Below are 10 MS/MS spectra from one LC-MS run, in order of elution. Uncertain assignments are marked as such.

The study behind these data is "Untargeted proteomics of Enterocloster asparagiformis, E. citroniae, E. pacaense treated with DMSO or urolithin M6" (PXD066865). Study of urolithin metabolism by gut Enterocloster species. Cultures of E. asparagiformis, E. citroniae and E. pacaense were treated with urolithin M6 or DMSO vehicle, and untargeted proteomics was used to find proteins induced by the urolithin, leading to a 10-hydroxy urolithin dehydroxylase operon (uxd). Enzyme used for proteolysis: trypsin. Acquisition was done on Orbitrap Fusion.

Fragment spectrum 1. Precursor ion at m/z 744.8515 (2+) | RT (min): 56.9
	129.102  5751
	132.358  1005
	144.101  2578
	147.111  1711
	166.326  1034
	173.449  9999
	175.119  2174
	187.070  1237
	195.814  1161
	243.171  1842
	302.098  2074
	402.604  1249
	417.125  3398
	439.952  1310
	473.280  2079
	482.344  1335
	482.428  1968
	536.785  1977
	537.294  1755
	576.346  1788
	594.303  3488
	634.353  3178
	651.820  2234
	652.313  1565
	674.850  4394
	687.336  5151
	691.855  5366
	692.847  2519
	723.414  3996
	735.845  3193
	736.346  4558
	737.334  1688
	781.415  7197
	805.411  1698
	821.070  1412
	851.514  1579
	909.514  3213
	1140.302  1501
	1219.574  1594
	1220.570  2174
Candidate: DADDYK[+58.0055]FSVSKR - low, 50%; DADDYKFSVSK[+58.0055]R - very low, 20%
The doubt is over which residue is modified.
Annotated peaks (top candidate):
mz,ion
175.119,y(1)
187.070,b(2)
302.098,b(3)
417.125,b(4)
576.346,y(5)
594.303,y(9)++
651.820,y(10)++
687.336,y(11)++
723.414,y(6)
735.845,precursor-H2O++
736.346,precursor-NH3++
909.514,y(7)

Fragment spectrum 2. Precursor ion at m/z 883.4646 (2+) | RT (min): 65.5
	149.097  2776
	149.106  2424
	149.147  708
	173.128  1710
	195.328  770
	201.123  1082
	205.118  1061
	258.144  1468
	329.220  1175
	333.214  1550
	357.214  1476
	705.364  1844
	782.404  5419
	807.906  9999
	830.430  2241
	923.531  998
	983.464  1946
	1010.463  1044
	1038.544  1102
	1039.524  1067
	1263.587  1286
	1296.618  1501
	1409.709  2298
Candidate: TVGVIEEDKEYGIKK[+58.0055] - low, 40%; TVGVIEEDKEYGIK[+58.0055]K - very low, 30%
The doubt is over which residue is modified.
Annotated peaks (top candidate):
mz,ion
173.128,a(2)
201.123,b(2)
205.118,y(1)
258.144,b(3)
329.220,a(4)
333.214,y(2)
357.214,b(4)
705.364,y(11)++
923.531,y(7)
1038.544,y(8)
1263.587,b(11)
1296.618,y(10)
1409.709,y(11)

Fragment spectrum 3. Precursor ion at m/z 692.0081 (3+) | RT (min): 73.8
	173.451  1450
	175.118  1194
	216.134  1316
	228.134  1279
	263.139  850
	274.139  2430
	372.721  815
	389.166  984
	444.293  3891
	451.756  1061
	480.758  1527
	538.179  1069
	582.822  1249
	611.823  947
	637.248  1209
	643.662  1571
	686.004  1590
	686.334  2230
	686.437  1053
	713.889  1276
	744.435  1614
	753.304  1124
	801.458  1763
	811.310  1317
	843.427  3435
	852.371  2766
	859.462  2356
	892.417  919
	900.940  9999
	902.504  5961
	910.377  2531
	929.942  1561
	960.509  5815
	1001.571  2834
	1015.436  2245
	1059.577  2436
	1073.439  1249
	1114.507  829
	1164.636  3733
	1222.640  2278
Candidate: SK[+58.0055]DGSDYVYVTDNKGVIR - moderate, 70%
Annotated peaks:
mz,ion
175.118,y(1)
263.139,internal YV
274.139,b(2)
389.166,b(3)
444.293,y(4)
451.756,y(8)++
582.822,y(10)++
686.004,precursor-H2O+++
686.334,precursor-NH3+++
686.437,y(6)
713.889,y(12)++
801.458,y(7)
811.310,b(7)
843.427,y(15)++
900.940,y(16)++
902.504,y(8)
910.377,b(8)
1001.571,y(9)
1073.439,b(9)
1164.636,y(10)

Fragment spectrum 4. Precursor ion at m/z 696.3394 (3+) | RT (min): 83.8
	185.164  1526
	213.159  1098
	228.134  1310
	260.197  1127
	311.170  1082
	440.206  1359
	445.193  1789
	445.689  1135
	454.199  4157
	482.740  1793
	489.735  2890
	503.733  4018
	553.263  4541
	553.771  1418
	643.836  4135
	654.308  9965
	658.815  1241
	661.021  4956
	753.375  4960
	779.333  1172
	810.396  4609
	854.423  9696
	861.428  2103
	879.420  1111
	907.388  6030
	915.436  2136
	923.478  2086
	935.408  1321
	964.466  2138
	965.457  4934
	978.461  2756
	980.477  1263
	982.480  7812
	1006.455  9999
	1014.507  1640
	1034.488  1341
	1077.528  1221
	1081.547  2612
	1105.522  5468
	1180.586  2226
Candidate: AGSDERYQVVQTVTGGYT[+27.9949]K - very low, 35%
Annotated peaks:
mz,ion
228.134,internal QV
445.193,b(8)-H2O++
445.689,b(8)-NH3++
454.199,b(8)++
482.740,y(9)-H2O++
503.733,b(9)++
553.263,y(5)
654.308,y(6)
658.815,b(12)-H2O++
753.375,y(7)
779.333,b(7)
854.423,y(8)
907.388,b(8)
964.466,y(9)-H2O
965.457,y(9)-NH3
978.461,a(9)
982.480,y(9)
1006.455,b(9)
1077.528,a(10)
1081.547,y(10)
1105.522,b(10)

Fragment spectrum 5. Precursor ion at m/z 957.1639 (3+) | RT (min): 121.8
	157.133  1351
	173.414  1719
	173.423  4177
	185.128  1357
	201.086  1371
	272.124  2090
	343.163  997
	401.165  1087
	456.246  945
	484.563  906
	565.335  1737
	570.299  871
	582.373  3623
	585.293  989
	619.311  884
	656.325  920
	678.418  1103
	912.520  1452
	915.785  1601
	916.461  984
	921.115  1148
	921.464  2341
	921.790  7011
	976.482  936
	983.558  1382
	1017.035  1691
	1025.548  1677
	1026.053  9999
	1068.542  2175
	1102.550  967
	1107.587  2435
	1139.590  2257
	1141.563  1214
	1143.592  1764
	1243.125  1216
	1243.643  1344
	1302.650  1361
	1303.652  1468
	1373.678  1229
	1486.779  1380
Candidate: AIAEAEAYPGPSLIIAYAPC[+58.0055]IN[+0.9840]HGIKK - high, 85%
Annotated peaks:
mz,ion
157.133,a(2)
185.128,b(2)
201.086,internal AE
272.124,internal AEA
401.165,internal AEAE
456.246,b(5)
565.335,internal PGPSLI
570.299,y(10)++
582.373,y(5)
585.293,b(6)
656.325,b(7)
1026.053,y(19)++
1068.542,y(9)
1107.587,y(20)++
1139.590,y(10)
1302.650,y(11)
1303.652,y(11) M+1
1373.678,y(12)
1486.779,y(13)

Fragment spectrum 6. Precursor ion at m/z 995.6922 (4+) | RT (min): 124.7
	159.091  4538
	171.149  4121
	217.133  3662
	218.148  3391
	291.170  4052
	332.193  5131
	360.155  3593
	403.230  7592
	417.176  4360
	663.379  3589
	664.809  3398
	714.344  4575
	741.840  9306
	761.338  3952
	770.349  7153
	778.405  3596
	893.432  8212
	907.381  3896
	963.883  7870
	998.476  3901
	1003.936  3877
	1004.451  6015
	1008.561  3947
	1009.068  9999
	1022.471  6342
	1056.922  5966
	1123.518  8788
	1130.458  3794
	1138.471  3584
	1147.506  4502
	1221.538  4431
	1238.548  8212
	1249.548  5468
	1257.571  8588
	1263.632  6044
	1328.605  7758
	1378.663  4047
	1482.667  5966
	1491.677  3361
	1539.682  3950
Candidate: VVAAEM[+15.9949]LDRDRYDDDEDNWYYADGSGNIYAGEFK at M+1 - low, 55%; VVAAEM[+15.9949]LDRDRYDDDEDN[+0.9840]WYYADGSGNIYAGEFK - very low, 5%
A deamidated peptide is hard to tell from a heavier isotope of the unmodified one.
Annotated peaks (top candidate):
mz,ion
159.091,immonium W
171.149,a(2)
664.809,y(13)++
714.344,y(6)
1257.571,y(12)
1328.605,y(13)
1491.677,y(14)

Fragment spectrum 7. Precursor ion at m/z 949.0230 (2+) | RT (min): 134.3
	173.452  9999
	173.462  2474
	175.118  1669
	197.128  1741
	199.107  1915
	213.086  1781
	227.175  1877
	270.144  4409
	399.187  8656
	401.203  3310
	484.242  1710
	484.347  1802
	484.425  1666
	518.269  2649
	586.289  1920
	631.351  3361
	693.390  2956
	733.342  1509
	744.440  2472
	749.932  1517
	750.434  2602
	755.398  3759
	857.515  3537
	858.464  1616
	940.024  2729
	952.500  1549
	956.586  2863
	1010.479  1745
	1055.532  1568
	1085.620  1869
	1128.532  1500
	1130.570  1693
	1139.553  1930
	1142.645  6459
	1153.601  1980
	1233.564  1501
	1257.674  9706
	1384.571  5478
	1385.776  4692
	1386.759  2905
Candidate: [+27.9949]-VAAELKDGEVLLLQNTR - high, 90%
Modifications: formylation on the N-terminus
Error: -0.1 ppm
Annotated peaks:
mz,ion
175.118,y(1)
199.107,b(2)
227.175,internal LL
270.144,b(3)
399.187,b(4)
518.269,y(4)
631.351,y(5)
693.390,y(12)++
744.440,y(6)
749.932,y(13)++
750.434,y(13)++ M+1
755.398,b(7)
857.515,y(7)
940.024,precursor-H2O++
956.586,y(8)
1085.620,y(9)
1142.645,y(10)
1153.601,b(11)
1257.674,y(11)
1385.776,y(12)

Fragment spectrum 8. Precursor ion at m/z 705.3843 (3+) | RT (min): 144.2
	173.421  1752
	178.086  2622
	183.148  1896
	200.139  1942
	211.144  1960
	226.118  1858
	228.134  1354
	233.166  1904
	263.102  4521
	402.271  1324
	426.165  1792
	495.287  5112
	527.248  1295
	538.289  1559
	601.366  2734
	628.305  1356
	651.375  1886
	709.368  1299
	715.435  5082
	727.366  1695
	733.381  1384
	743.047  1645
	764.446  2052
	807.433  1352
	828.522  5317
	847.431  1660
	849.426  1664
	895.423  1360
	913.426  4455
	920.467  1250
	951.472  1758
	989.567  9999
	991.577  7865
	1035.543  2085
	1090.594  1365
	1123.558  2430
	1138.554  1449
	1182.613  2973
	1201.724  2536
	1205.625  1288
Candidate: TKEPGS[+27.9949]VGEPLYLDVVAALK - very low, 20%; [+27.9949]-TKEPGSVGEPLYLDVVAALK - very low, 10%; T[+27.9949]KEPGSVGEPLYLDVVAALK - very low, 5%
The doubt is over which residue is modified.
Annotated peaks (top candidate):
mz,ion
402.271,y(4)
601.366,y(11)++
628.305,b(6)
715.435,y(7)
727.366,b(7)
828.522,y(8)
895.423,b(9)-H2O
913.426,b(9)
991.577,y(9)
1123.558,b(11)
1201.724,y(11)

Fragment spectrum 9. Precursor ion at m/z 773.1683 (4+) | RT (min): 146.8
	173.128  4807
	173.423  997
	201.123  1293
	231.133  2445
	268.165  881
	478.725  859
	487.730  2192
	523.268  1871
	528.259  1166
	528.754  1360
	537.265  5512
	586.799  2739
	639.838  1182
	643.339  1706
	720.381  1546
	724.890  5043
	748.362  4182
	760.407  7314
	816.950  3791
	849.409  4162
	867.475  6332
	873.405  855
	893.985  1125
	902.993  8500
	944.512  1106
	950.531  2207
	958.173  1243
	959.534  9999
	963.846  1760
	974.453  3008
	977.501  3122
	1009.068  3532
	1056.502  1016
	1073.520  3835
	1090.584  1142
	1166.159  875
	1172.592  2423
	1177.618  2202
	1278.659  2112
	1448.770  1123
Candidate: SLGSNNK[+58.0055]TNVVLATLAGLTSLKTPEEFAR - moderate, 65%
Annotated peaks:
mz,ion
173.128,a(2)
201.123,b(2)
478.725,b(9)-H2O++
487.730,b(9)++
528.259,b(10)-H2O++
528.754,b(10)-NH3++
537.265,b(10)++
586.799,b(11)++
639.838,y(11)++
643.339,b(12)++
720.381,b(14)-H2O++
724.890,y(13)++
748.362,y(6)
760.407,y(14)++
816.950,y(15)++
849.409,y(7)
867.475,y(16)++
893.985,y(17)-H2O++
902.993,y(17)++
950.531,y(18)-H2O++
959.534,y(18)++
963.846,y(27)+++
974.453,b(9)
977.501,y(8)
1009.068,y(19)++
1056.502,b(10)-NH3
1073.520,b(10)
1090.584,y(9)
1172.592,b(11)
1177.618,y(10)
1278.659,y(11)
1448.770,y(13)

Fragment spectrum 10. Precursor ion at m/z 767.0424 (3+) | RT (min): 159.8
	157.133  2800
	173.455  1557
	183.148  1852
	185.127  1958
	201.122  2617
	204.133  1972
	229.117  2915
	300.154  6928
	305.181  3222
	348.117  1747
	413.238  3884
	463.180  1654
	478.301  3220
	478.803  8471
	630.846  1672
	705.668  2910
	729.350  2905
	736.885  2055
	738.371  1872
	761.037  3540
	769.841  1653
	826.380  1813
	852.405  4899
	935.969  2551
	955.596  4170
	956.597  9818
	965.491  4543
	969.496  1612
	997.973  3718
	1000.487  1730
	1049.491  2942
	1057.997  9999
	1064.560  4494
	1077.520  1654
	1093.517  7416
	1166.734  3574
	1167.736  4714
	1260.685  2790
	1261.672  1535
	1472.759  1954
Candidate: no confident match